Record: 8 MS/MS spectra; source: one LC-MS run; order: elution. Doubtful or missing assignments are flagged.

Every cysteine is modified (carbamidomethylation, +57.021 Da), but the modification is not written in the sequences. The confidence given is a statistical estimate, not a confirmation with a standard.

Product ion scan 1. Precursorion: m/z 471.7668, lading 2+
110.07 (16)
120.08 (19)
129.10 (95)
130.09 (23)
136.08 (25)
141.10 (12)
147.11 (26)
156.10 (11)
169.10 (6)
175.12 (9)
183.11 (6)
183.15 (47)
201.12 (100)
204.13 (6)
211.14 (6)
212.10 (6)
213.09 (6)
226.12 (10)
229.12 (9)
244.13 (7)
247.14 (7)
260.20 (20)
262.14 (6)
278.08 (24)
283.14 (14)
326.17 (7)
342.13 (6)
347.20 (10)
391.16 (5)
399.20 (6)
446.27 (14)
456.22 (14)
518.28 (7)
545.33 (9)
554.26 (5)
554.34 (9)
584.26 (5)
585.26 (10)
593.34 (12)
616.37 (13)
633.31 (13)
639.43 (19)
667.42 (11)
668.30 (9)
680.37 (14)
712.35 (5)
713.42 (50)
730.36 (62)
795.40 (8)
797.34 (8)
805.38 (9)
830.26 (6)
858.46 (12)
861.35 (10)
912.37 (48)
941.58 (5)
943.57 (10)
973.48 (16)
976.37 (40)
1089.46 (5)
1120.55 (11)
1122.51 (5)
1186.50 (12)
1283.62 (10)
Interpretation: ASAPAVIEGK
Estimated probability: 90%
Alternatives: n/a
Observed mass: 941.519 Da
Specificity: one end was not made by the enzyme
Ion assignments:
110.07 (16) <n/a>
120.08 (19) <n/a>
129.10 (95) <y1-H2O>
130.09 (23) <y1-NH3>
136.08 (25) <n/a>
141.10 (12) <n/a>
147.11 (26) <y1>
156.10 (11) <n/a>
169.10 (6) <n/a>
175.12 (9) <n/a>
183.11 (6) <n/a>
183.15 (47) <n/a>
201.12 (100) <n/a>
204.13 (6) <y2>
211.14 (6) <n/a>
212.10 (6) <b3-H2O>
213.09 (6) <n/a>
226.12 (10) <n/a>
229.12 (9) <n/a>
244.13 (7) <n/a>
247.14 (7) <n/a>
260.20 (20) <n/a>
262.14 (6) <n/a>
278.08 (24) <n/a>
283.14 (14) <n/a>
326.17 (7) <n/a>
342.13 (6) <n/a>
347.20 (10) <n/a>
391.16 (5) <n/a>
399.20 (6) <n/a>
446.27 (14) <n/a>
456.22 (14) <n/a>
518.28 (7) <n/a>
545.33 (9) <y5>
554.26 (5) <n/a>
554.34 (9) <n/a>
584.26 (5) <n/a>
585.26 (10) <n/a>
593.34 (12) <n/a>
616.37 (13) <y6>
633.31 (13) <n/a>
639.43 (19) <n/a>
667.42 (11) <n/a>
668.30 (9) <n/a>
680.37 (14) <n/a>
712.35 (5) <n/a>
713.42 (50) <y7>
730.36 (62) <n/a>
795.40 (8) <n/a>
797.34 (8) <n/a>
805.38 (9) <n/a>
830.26 (6) <n/a>
858.46 (12) <n/a>
861.35 (10) <n/a>
912.37 (48) <n/a>
941.58 (5) <n/a>
943.57 (10) <n/a>
973.48 (16) <n/a>
976.37 (40) <n/a>
1089.46 (5) <n/a>
1120.55 (11) <n/a>
1122.51 (5) <n/a>
1186.50 (12) <n/a>
1283.62 (10) <n/a>

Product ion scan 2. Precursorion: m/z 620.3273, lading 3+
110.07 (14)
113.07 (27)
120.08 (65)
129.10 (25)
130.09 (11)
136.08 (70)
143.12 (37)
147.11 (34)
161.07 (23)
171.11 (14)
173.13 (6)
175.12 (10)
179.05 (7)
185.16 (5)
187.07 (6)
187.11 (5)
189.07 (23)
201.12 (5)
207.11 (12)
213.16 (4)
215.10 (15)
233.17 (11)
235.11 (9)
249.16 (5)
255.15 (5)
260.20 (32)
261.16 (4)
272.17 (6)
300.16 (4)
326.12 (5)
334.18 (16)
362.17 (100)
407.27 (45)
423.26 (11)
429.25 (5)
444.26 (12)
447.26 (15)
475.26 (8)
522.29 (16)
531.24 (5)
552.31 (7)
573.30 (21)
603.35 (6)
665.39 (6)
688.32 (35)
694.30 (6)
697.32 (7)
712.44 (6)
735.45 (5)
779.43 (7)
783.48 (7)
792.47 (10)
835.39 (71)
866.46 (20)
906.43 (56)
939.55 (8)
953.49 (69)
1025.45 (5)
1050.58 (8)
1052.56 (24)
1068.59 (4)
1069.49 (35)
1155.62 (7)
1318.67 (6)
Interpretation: GAGEIIYDEQAALRPGAK
Estimated probability: 80%
Alternatives: n/a
Observed mass: 1857.960 Da
Ion assignments:
110.07 (14) <n/a>
113.07 (27) <n/a>
120.08 (65) <n/a>
129.10 (25) <y1-H2O>
130.09 (11) <y1-NH3>
136.08 (70) <imm(Y)>
143.12 (37) <n/a>
147.11 (34) <y1>
161.07 (23) <n/a>
171.11 (14) <n/a>
173.13 (6) <n/a>
175.12 (10) <n/a>
179.05 (7) <n/a>
185.16 (5) <n/a>
187.07 (6) <n/a>
187.11 (5) <n/a>
189.07 (23) <n/a>
201.12 (5) <y2-NH3>
207.11 (12) <n/a>
213.16 (4) <n/a>
215.10 (15) <n/a>
233.17 (11) <n/a>
235.11 (9) <n/a>
249.16 (5) <n/a>
255.15 (5) <n/a>
260.20 (32) <n/a>
261.16 (4) <n/a>
272.17 (6) <n/a>
300.16 (4) <n/a>
326.12 (5) <n/a>
334.18 (16) <n/a>
362.17 (100) <n/a>
407.27 (45) <n/a>
423.26 (11) <n/a>
429.25 (5) <n/a>
444.26 (12) <n/a>
447.26 (15) <n/a>
475.26 (8) <n/a>
522.29 (16) <n/a>
531.24 (5) <n/a>
552.31 (7) <n/a>
573.30 (21) <n/a>
603.35 (6) <n/a>
665.39 (6) <n/a>
688.32 (35) <n/a>
694.30 (6) <n/a>
697.32 (7) <n/a>
712.44 (6) <y7>
735.45 (5) <n/a>
779.43 (7) <n/a>
783.48 (7) <y8>
792.47 (10) <n/a>
835.39 (71) <n/a>
866.46 (20) <n/a>
906.43 (56) <n/a>
939.55 (8) <n/a>
953.49 (69) <n/a>
1025.45 (5) <n/a>
1050.58 (8) <n/a>
1052.56 (24) <n/a>
1068.59 (4) <n/a>
1069.49 (35) <n/a>
1155.62 (7) <y11>
1318.67 (6) <y12>

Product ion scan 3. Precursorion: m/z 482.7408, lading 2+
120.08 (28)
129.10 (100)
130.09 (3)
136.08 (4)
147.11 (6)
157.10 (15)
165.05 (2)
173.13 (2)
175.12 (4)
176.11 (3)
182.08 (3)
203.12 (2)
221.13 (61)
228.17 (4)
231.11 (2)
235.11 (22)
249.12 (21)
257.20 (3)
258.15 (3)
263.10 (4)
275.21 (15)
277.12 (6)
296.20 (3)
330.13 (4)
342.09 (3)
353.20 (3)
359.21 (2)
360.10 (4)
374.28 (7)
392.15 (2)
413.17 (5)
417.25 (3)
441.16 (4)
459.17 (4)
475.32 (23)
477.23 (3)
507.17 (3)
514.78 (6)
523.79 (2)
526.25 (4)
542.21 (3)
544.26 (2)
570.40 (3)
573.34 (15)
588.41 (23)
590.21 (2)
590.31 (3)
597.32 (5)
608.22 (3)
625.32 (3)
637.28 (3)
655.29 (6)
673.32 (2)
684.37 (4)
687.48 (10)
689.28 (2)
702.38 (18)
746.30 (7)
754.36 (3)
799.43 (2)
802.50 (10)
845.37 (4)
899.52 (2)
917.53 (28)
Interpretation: DFEGVLER
Estimated probability: 35%
Alternatives: n/a
Observed mass: 963.467 Da
Ion assignments:
120.08 (28) <imm(F)>
129.10 (100) <n/a>
130.09 (3) <n/a>
136.08 (4) <n/a>
147.11 (6) <n/a>
157.10 (15) <n/a>
165.05 (2) <n/a>
173.13 (2) <n/a>
175.12 (4) <y1>
176.11 (3) <n/a>
182.08 (3) <n/a>
203.12 (2) <n/a>
221.13 (61) <n/a>
228.17 (4) <n/a>
231.11 (2) <n/a>
235.11 (22) <a2>
249.12 (21) <n/a>
257.20 (3) <n/a>
258.15 (3) <n/a>
263.10 (4) <b2>
275.21 (15) <n/a>
277.12 (6) <n/a>
296.20 (3) <n/a>
330.13 (4) <n/a>
342.09 (3) <n/a>
353.20 (3) <n/a>
359.21 (2) <n/a>
360.10 (4) <n/a>
374.28 (7) <n/a>
392.15 (2) <b3>
413.17 (5) <n/a>
417.25 (3) <y3>
441.16 (4) <n/a>
459.17 (4) <n/a>
475.32 (23) <n/a>
477.23 (3) <n/a>
507.17 (3) <n/a>
514.78 (6) <n/a>
523.79 (2) <n/a>
526.25 (4) <n/a>
542.21 (3) <n/a>
544.26 (2) <n/a>
570.40 (3) <n/a>
573.34 (15) <y5>
588.41 (23) <n/a>
590.21 (2) <n/a>
590.31 (3) <n/a>
597.32 (5) <n/a>
608.22 (3) <n/a>
625.32 (3) <n/a>
637.28 (3) <n/a>
655.29 (6) <n/a>
673.32 (2) <n/a>
684.37 (4) <y6-H2O>
687.48 (10) <n/a>
689.28 (2) <n/a>
702.38 (18) <y6>
746.30 (7) <n/a>
754.36 (3) <n/a>
799.43 (2) <n/a>
802.50 (10) <n/a>
845.37 (4) <n/a>
899.52 (2) <n/a>
917.53 (28) <n/a>

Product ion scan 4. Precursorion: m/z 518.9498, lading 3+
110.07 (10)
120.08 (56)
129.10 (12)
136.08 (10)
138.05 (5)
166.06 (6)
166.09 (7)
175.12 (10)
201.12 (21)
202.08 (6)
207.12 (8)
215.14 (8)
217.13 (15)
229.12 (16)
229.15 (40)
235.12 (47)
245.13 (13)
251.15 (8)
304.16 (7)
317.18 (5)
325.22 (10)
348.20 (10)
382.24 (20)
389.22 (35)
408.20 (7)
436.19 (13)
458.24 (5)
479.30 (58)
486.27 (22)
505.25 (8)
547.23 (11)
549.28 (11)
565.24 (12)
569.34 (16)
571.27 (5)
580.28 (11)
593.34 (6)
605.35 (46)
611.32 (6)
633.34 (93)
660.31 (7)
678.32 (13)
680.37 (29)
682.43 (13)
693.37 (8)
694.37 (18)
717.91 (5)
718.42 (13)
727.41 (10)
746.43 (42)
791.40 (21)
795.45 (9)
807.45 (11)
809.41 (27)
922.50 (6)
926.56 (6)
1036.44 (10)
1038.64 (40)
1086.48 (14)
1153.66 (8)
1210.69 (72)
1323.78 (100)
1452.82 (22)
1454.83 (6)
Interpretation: KLM[Oxidation]PFIESNPHLL
Estimated probability: 99%
Alternatives: n/a
Observed mass: 1553.828 Da
Specificity: one end was not made by the enzyme
Ion assignments:
110.07 (10) <imm(H)>
120.08 (56) <imm(F)>
129.10 (12) <n/a>
136.08 (10) <n/a>
138.05 (5) <n/a>
166.06 (6) <n/a>
166.09 (7) <n/a>
175.12 (10) <n/a>
201.12 (21) <n/a>
202.08 (6) <n/a>
207.12 (8) <n/a>
215.14 (8) <n/a>
217.13 (15) <n/a>
229.12 (16) <n/a>
229.15 (40) <n/a>
235.12 (47) <n/a>
245.13 (13) <n/a>
251.15 (8) <n/a>
304.16 (7) <n/a>
317.18 (5) <b5^2>
325.22 (10) <b3-CH4SO>
348.20 (10) <int. PHL>
382.24 (20) <y3>
389.22 (35) <b3>
408.20 (7) <n/a>
436.19 (13) <int. SNPH>
458.24 (5) <n/a>
479.30 (58) <y4>
486.27 (22) <b4>
505.25 (8) <int. LM[Oxidation]PF>
547.23 (11) <n/a>
549.28 (11) <n/a>
565.24 (12) <n/a>
569.34 (16) <b5-CH4SO>
571.27 (5) <n/a>
580.28 (11) <n/a>
593.34 (6) <y5>
605.35 (46) <a5>
611.32 (6) <n/a>
633.34 (93) <b5>
660.31 (7) <n/a>
678.32 (13) <n/a>
680.37 (29) <y6>
682.43 (13) <b6-CH4SO>
693.37 (8) <n/a>
694.37 (18) <n/a>
717.91 (5) <n/a>
718.42 (13) <n/a>
727.41 (10) <n/a>
746.43 (42) <b6>
791.40 (21) <y7-H2O>
795.45 (9) <n/a>
807.45 (11) <n/a>
809.41 (27) <y7>
922.50 (6) <y8>
926.56 (6) <n/a>
1036.44 (10) <n/a>
1038.64 (40) <n/a>
1086.48 (14) <n/a>
1153.66 (8) <n/a>
1210.69 (72) <n/a>
1323.78 (100) <n/a>
1452.82 (22) <n/a>
1454.83 (6) <n/a>

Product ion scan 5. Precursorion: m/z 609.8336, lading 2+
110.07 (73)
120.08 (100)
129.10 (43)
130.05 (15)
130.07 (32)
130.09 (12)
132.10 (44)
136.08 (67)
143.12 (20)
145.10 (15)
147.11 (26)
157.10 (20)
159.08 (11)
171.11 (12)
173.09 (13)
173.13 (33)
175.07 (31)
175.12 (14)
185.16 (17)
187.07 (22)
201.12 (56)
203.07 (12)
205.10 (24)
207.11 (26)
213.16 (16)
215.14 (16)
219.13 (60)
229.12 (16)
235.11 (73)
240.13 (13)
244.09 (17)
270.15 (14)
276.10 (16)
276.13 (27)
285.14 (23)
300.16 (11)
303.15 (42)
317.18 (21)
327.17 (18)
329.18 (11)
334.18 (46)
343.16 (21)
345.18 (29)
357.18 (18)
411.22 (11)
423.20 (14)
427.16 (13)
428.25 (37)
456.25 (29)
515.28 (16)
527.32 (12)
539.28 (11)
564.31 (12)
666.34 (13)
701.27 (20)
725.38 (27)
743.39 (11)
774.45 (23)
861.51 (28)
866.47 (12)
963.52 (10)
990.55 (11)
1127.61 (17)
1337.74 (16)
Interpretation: VGEGIVTSIGSSL
Estimated probability: 99%
Alternatives: n/a
Observed mass: 1217.653 Da
Specificity: one end was not made by the enzyme
Ion assignments:
110.07 (73) <n/a>
120.08 (100) <n/a>
129.10 (43) <a2>
130.05 (15) <n/a>
130.07 (32) <n/a>
130.09 (12) <n/a>
132.10 (44) <y1>
136.08 (67) <n/a>
143.12 (20) <n/a>
145.10 (15) <n/a>
147.11 (26) <n/a>
157.10 (20) <b2>
159.08 (11) <n/a>
171.11 (12) <n/a>
173.09 (13) <n/a>
173.13 (33) <n/a>
175.07 (31) <n/a>
175.12 (14) <n/a>
185.16 (17) <n/a>
187.07 (22) <n/a>
201.12 (56) <y2-H2O>
203.07 (12) <n/a>
205.10 (24) <n/a>
207.11 (26) <n/a>
213.16 (16) <n/a>
215.14 (16) <n/a>
219.13 (60) <y2>
229.12 (16) <n/a>
235.11 (73) <n/a>
240.13 (13) <n/a>
244.09 (17) <int. GEG>
270.15 (14) <n/a>
276.10 (16) <n/a>
276.13 (27) <n/a>
285.14 (23) <n/a>
300.16 (11) <int. EGI>
303.15 (42) <n/a>
317.18 (21) <n/a>
327.17 (18) <n/a>
329.18 (11) <n/a>
334.18 (46) <n/a>
343.16 (21) <b4>
345.18 (29) <y4-H2O>
357.18 (18) <int. GEGI>
411.22 (11) <n/a>
423.20 (14) <n/a>
427.16 (13) <n/a>
428.25 (37) <a5>
456.25 (29) <b5>
515.28 (16) <n/a>
527.32 (12) <n/a>
539.28 (11) <n/a>
564.31 (12) <n/a>
666.34 (13) <n/a>
701.27 (20) <n/a>
725.38 (27) <b8-H2O>
743.39 (11) <b8>
774.45 (23) <n/a>
861.51 (28) <n/a>
866.47 (12) <n/a>
963.52 (10) <n/a>
990.55 (11) <n/a>
1127.61 (17) <n/a>
1337.74 (16) <n/a>

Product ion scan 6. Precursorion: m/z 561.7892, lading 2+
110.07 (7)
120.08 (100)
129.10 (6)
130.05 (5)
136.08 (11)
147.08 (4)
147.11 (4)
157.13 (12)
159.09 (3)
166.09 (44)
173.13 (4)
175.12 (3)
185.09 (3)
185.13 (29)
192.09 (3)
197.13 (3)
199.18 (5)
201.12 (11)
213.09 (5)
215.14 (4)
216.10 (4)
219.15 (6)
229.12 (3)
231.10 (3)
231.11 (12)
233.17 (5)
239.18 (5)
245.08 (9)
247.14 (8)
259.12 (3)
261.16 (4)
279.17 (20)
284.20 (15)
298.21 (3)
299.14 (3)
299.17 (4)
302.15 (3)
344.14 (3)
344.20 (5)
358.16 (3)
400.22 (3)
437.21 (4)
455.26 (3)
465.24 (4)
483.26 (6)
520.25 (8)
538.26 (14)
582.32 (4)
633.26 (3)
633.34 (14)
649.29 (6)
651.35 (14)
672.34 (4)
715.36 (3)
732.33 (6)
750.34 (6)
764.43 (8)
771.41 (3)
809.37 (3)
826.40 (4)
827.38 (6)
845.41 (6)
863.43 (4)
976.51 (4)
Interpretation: ALNTTVDELF
Estimated probability: 99%
Alternatives: n/a
Observed mass: 1121.564 Da
Specificity: one end was not made by the enzyme
Ion assignments:
110.07 (7) <n/a>
120.08 (100) <imm(F)>
129.10 (6) <n/a>
130.05 (5) <n/a>
136.08 (11) <n/a>
147.08 (4) <n/a>
147.11 (4) <n/a>
157.13 (12) <a2>
159.09 (3) <n/a>
166.09 (44) <y1>
173.13 (4) <int. TV-CO>
175.12 (3) <n/a>
185.09 (3) <n/a>
185.13 (29) <b2>
192.09 (3) <n/a>
197.13 (3) <n/a>
199.18 (5) <n/a>
201.12 (11) <int. TV>
213.09 (5) <n/a>
215.14 (4) <n/a>
216.10 (4) <int. NT>
219.15 (6) <n/a>
229.12 (3) <n/a>
231.10 (3) <n/a>
231.11 (12) <n/a>
233.17 (5) <n/a>
239.18 (5) <n/a>
245.08 (9) <int. DE>
247.14 (8) <n/a>
259.12 (3) <n/a>
261.16 (4) <y2-H2O>
279.17 (20) <y2>
284.20 (15) <n/a>
298.21 (3) <n/a>
299.14 (3) <n/a>
299.17 (4) <b3>
302.15 (3) <n/a>
344.14 (3) <int. VDE>
344.20 (5) <n/a>
358.16 (3) <int. DEL>
400.22 (3) <b4>
437.21 (4) <n/a>
455.26 (3) <n/a>
465.24 (4) <n/a>
483.26 (6) <b5-H2O>
520.25 (8) <n/a>
538.26 (14) <n/a>
582.32 (4) <b6-H2O>
633.26 (3) <n/a>
633.34 (14) <n/a>
649.29 (6) <n/a>
651.35 (14) <n/a>
672.34 (4) <n/a>
715.36 (3) <b7>
732.33 (6) <n/a>
750.34 (6) <n/a>
764.43 (8) <n/a>
771.41 (3) <n/a>
809.37 (3) <n/a>
826.40 (4) <b8-H2O>
827.38 (6) <b8-NH3>
845.41 (6) <n/a>
863.43 (4) <n/a>
976.51 (4) <n/a>

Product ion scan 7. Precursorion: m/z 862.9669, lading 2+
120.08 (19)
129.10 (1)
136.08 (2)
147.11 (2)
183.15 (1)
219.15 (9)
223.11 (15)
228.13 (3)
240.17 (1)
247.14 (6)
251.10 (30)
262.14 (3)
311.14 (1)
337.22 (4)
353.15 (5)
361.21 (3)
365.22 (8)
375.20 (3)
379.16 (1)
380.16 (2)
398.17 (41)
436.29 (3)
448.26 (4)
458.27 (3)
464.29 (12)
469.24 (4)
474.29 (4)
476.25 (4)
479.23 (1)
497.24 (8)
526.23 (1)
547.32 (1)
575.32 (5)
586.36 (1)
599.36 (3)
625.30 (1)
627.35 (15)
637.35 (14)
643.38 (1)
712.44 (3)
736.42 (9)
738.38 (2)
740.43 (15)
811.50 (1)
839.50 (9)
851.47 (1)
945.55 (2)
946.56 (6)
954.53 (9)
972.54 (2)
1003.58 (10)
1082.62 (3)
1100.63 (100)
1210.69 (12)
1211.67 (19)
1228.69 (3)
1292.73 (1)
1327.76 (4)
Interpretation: SYFVQPGPIVYIVDK
Estimated probability: 99%
Alternatives: n/a
Observed mass: 1723.919 Da
Specificity: one end was not made by the enzyme
Ion assignments:
120.08 (19) <imm(F)>
129.10 (1) <y1-H2O>
136.08 (2) <imm(Y)>
147.11 (2) <y1>
183.15 (1) <n/a>
219.15 (9) <int. FV-CO>
223.11 (15) <a2>
228.13 (3) <int. VQ>
240.17 (1) <n/a>
247.14 (6) <int. FV>
251.10 (30) <b2>
262.14 (3) <y2>
311.14 (1) <int. YF>
337.22 (4) <n/a>
353.15 (5) <n/a>
361.21 (3) <y3>
365.22 (8) <int. PGPI>
375.20 (3) <int. FVQ>
379.16 (1) <n/a>
380.16 (2) <b3-H2O>
398.17 (41) <b3>
436.29 (3) <n/a>
448.26 (4) <n/a>
458.27 (3) <n/a>
464.29 (12) <int. PGPIV>
469.24 (4) <a4>
474.29 (4) <y4>
476.25 (4) <n/a>
479.23 (1) <b4-H2O>
497.24 (8) <b4>
526.23 (1) <n/a>
547.32 (1) <n/a>
575.32 (5) <n/a>
586.36 (1) <int. PIVYI>
599.36 (3) <n/a>
625.30 (1) <b5>
627.35 (15) <int. PGPIVY>
637.35 (14) <y5>
643.38 (1) <n/a>
712.44 (3) <n/a>
736.42 (9) <y6>
738.38 (2) <n/a>
740.43 (15) <n/a>
811.50 (1) <n/a>
839.50 (9) <n/a>
851.47 (1) <n/a>
945.55 (2) <n/a>
946.56 (6) <y8>
954.53 (9) <n/a>
972.54 (2) <n/a>
1003.58 (10) <y9>
1082.62 (3) <y10-H2O>
1100.63 (100) <y10>
1210.69 (12) <y11-H2O>
1211.67 (19) <y11-NH3>
1228.69 (3) <y11>
1292.73 (1) <n/a>
1327.76 (4) <y12>

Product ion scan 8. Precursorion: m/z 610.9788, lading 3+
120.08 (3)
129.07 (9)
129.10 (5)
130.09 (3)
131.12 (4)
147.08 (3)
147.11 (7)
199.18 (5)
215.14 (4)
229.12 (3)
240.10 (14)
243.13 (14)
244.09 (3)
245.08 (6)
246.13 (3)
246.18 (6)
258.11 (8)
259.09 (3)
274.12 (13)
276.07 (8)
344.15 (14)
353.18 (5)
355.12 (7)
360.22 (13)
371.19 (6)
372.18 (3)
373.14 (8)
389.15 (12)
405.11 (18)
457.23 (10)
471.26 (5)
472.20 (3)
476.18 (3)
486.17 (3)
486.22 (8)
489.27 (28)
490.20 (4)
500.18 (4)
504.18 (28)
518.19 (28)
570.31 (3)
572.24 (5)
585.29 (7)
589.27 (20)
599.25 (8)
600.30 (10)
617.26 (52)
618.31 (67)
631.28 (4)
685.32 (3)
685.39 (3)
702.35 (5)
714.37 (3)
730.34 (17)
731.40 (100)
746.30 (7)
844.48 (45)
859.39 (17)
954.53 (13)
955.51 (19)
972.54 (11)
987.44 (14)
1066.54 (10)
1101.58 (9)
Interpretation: LCDEVIEQLLEENVK
Estimated probability: 99%
Alternatives: n/a
Observed mass: 1829.915 Da
Specificity: one end was not made by the enzyme
Ion assignments:
120.08 (3) <n/a>
129.07 (9) <n/a>
129.10 (5) <y1-H2O>
130.09 (3) <y1-NH3>
131.12 (4) <n/a>
147.08 (3) <n/a>
147.11 (7) <y1>
199.18 (5) <n/a>
215.14 (4) <int. IE-CO>
229.12 (3) <int. EV>
240.10 (14) <int. EQ-H2O>
243.13 (14) <int. IE>
244.09 (3) <int. EN>
245.08 (6) <int. DE>
246.13 (3) <a2>
246.18 (6) <y2>
258.11 (8) <int. EQ>
259.09 (3) <int. EE>
274.12 (13) <b2>
276.07 (8) <int. CD>
344.15 (14) <int. DEV>
353.18 (5) <int. IEQ-H2O>
355.12 (7) <int. EEN-H2O>
360.22 (13) <y3>
371.19 (6) <int. IEQ>
372.18 (3) <int. LEE>
373.14 (8) <int. EEN>
389.15 (12) <b3>
405.11 (18) <int. CDE>
457.23 (10) <int. DEVI>
471.26 (5) <y4-H2O>
472.20 (3) <int. EENV>
476.18 (3) <n/a>
486.17 (3) <n/a>
486.22 (8) <int. LEEN>
489.27 (28) <y4>
490.20 (4) <a4>
500.18 (4) <b4-H2O>
504.18 (28) <int. CDEV>
518.19 (28) <b4>
570.31 (3) <n/a>
572.24 (5) <n/a>
585.29 (7) <n/a>
589.27 (20) <a5>
599.25 (8) <b5-H2O>
600.30 (10) <y5-H2O>
617.26 (52) <b5>
618.31 (67) <y5>
631.28 (4) <n/a>
685.32 (3) <n/a>
685.39 (3) <n/a>
702.35 (5) <a6>
714.37 (3) <y6-NH3>
730.34 (17) <b6>
731.40 (100) <y6>
746.30 (7) <n/a>
844.48 (45) <y7>
859.39 (17) <b7>
954.53 (13) <y8-H2O>
955.51 (19) <y8-NH3>
972.54 (11) <y8>
987.44 (14) <b8>
1066.54 (10) <n/a>
1101.58 (9) <y9>

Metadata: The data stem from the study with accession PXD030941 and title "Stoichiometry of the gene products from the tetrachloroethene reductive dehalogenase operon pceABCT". Sonication lysis, ultracentrifugation into soluble and membrane fractions, RapiGest, reduction/alkylation, Trypsin/LysC digestion, C18 stage tip; nanoLC C18 150 min gradient on Orbitrap Exploris 480, DDA top10 HCD. enzyme=trypsin. Spectrometer: Orbitrap Exploris 480.